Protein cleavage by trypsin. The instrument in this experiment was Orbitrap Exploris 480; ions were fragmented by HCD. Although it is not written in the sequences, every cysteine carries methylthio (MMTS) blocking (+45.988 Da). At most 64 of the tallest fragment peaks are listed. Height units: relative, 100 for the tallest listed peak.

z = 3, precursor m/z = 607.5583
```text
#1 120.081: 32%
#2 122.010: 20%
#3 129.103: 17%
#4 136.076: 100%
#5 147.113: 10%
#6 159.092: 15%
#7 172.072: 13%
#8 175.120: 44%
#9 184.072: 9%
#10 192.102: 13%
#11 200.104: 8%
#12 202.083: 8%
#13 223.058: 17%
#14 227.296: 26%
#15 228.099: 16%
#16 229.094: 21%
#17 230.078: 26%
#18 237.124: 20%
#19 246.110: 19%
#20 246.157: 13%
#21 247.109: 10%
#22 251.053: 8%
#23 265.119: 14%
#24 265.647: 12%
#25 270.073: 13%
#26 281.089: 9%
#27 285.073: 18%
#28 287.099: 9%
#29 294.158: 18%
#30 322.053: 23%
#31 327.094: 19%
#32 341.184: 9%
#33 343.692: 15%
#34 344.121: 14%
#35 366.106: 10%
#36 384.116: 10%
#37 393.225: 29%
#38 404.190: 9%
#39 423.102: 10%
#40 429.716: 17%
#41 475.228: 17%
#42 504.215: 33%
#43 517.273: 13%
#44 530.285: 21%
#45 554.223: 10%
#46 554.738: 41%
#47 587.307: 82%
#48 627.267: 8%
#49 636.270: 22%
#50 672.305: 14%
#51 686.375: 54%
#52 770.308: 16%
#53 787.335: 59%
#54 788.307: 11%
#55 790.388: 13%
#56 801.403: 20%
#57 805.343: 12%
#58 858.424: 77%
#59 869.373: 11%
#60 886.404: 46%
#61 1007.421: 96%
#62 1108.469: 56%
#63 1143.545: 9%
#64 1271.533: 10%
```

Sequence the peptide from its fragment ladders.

The precursor m/z of 607.5583 at charge 3+ translates to a neutral mass of 1819.653 Da.

y ladder (C-terminus first), start = water + proton (19.018):
y1 175.120: +156.102 = R
y2 246.157: +71.037 = A
y3 393.225: +147.068 = F
y4 530.285: +137.060 = H
y5 587.307: +57.022 = G
y6 686.375: +99.068 = V
y7 801.403: +115.028 = D
y8 858.424: +57.021 = G
y9 1007.421: +148.997 = C(+45.99)
y10 1108.469: +101.048 = T
y11 1271.533: +163.064 = Y
Delta (MH+ - last y): 549.13 = a stretch that the mass alone does not identify

From the N-terminus, the b series, with one proton (1.007) as its origin:
b? 229.094: +228.087 = possibly M + P, or N + N (order not shown)
b? 344.121: +115.027 = D

b 344.121 plus y 1271.533 differs from the neutral mass plus two protons by 206.01 = possibly C(+45.99) + G (order not shown)

Combined: [228.087 Da]D[206.01 Da]YTCGDVGHFAR. These steps give only the mass of each gap.

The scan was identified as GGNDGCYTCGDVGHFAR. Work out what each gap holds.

Gap 228.087 -> GGN (228.086)
Gap 206.01 -> GC(+45.99) (206.018)
Its calculated mass is 1819.653 Da, and the precursor gives 1819.653.

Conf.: very strong, 99%
Matched peaks: 136.076: Y immonium; 1007.421: y9; 587.307: y5; 858.424: y8; 1108.469: y10; 686.375: y6; 175.120: y1; 554.738: y10^2; 504.215: y9^2; 120.081: F immonium; 393.225: y3; 230.078: ND internal; 322.053: DGC internal; 636.270: y11^2; 229.094: b3; 530.285: y4; 801.403: y7; 237.124: YT-CO internal; 327.094: b4-NH3; 294.158: y5^2; 429.716: y8^2; 223.058: TC-CO internal; 343.692: y6^2; 344.121: b4; 265.119: YT internal; 246.157: y2; 172.072: GN internal; 265.647: y4^2; 423.102: TCGD internal; 1271.533: y11; 384.116: b5-NH3; 247.109: YT-H2O internal; 287.099: GND internal; 251.053: TC internal; 202.083: ND-CO internal; 627.267: y11-H2O^2